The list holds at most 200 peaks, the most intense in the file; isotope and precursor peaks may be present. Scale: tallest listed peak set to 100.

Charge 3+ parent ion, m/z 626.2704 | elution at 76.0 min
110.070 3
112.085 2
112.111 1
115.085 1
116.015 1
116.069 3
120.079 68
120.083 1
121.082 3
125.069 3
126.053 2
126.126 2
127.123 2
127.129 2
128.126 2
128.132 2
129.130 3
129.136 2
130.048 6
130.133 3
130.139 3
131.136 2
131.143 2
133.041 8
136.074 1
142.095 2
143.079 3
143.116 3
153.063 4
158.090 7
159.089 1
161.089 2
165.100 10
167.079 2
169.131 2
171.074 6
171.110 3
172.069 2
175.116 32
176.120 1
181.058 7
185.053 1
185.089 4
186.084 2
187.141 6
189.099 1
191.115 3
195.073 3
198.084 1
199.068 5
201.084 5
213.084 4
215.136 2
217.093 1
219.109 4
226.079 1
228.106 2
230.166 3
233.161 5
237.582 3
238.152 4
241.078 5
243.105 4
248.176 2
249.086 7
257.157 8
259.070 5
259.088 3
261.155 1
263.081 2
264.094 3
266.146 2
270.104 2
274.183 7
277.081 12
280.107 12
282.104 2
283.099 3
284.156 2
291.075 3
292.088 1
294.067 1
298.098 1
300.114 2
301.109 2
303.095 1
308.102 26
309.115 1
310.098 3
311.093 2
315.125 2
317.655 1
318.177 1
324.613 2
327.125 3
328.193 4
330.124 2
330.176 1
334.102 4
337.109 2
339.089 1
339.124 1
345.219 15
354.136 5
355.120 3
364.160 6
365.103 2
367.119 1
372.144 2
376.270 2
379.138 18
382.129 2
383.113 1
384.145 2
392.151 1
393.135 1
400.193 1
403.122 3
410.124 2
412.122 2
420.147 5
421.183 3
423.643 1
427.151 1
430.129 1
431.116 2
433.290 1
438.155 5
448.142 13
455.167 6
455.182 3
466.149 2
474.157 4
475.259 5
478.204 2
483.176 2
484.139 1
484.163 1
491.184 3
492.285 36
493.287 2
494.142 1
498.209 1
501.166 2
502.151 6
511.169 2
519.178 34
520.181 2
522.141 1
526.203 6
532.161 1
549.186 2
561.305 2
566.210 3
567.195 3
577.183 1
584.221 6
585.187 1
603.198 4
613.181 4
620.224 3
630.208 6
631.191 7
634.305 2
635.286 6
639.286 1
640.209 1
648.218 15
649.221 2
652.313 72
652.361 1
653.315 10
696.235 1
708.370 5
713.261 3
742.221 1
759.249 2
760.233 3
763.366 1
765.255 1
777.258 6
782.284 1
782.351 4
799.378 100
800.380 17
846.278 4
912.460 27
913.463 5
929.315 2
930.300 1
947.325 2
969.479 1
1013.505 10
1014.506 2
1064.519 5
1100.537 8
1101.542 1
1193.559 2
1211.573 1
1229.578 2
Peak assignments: 175.116 y1 +R, 274.183 y2 +V, 345.219 y3 +A, 492.285 y4 +F, 652.313 y5 +C(+57.02), 799.378 y6 +F, 400.193 y6^2+, 912.460 y7 +L, 1013.505 y8 +T, 1100.537 y9 +S, 1229.578 y10 +E, 277.081 b2 +M(+15.99)E, 334.102 b3 +G, 448.142 b4 +N, 519.178 b5 +A, 648.218 b6 +E, 777.258 b7 +E, 158.090 y1-NH3, 257.157 y2-NH3, 328.193 y3-NH3, 475.259 y4-NH3, 635.286 y5-NH3, 782.351 y6-NH3, 1211.573 y10-H2O, 213.084 b2-CH4SO, 259.070 b2-H2O, 270.104 b3-CH4SO, 384.145 b4-CH4SO, 430.129 b4-H2O, 431.116 b4-NH3, 455.182 b5-CH4SO, 501.166 b5-H2O, 502.151 b5-NH3, 584.221 b6-CH4SO, 630.208 b6-H2O, 631.191 b6-NH3, 713.261 b7-CH4SO, 759.249 b7-H2O, 760.233 b7-NH3, 846.278 b8-H2O, 947.325 b9-H2O, 249.086 a2, 420.147 a4, 491.184 a5, 620.224 a6, 143.116 internal AV-CO, 171.110 internal AV, 172.069 internal GN, 186.084 internal NA, 187.141 internal TL-CO, 191.115 internal FA-CO, 201.084 internal AE, 215.136 internal TL, 219.109 internal FA, 233.161 internal LF-CO, 241.078 internal EE-H2O, 243.105 internal GNA, 259.088 internal EE, 261.155 internal LF, 280.107 internal FC(+57.02)-CO, 283.099 internal EGN-H2O, 301.109 internal EGN, 308.102 internal FC(+57.02), 315.125 internal NAE, 318.177 internal FAV, 330.124 internal AEE, 372.144 internal EGNA, 379.138 internal C(+57.02)FA, 421.183 internal LFC(+57.02), 455.167 internal FC(+57.02)F, 478.204 internal C(+57.02)FAV, 526.203 internal FC(+57.02)FA, 112.085 R-NH3 immonium, 120.079 F immonium, 133.041 C(cam) immonium, 126.126 tag reporter, 127.123 tag reporter, 127.129 tag reporter, 128.126 tag reporter, 128.132 tag reporter, 129.130 tag reporter, 129.136 tag reporter, 130.133 tag reporter, 130.139 tag reporter, 131.136 tag reporter, 131.143 tag reporter, 121.082 F immonium isotope, 176.120 y1 isotope, 493.287 y4 isotope, 520.181 b5 isotope, 649.221 b6 isotope, 653.315 y5 isotope, 800.380 y6 isotope, 913.463 y7 isotope, 1014.506 y8 isotope, 1101.542 y9 isotope
Best candidate: M(+15.99)EGNAEESTLFC(+57.02)FAVR [confident, 99%]
Calculated monoisotopic mass: 1875.8131 Da | Matched intensity: 77% | Backbone bonds with an ion: 14 of 15 | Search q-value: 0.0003 | Precursor neutral mass: 1875.789 Da

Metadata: Species: Mus musculus. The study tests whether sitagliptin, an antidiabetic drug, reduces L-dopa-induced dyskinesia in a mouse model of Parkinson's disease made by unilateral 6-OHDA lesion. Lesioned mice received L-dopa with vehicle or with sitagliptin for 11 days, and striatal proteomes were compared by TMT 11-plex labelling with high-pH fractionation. The sample: run type: fraction series; material: striatum; mixed conditions: vehicle + L-dopa and sitagliptin + L-dopa; fraction: fraction 05. The proteins underwent trypsin digestion. Data were collected with HCD fragmentation on Orbitrap Exploris 240.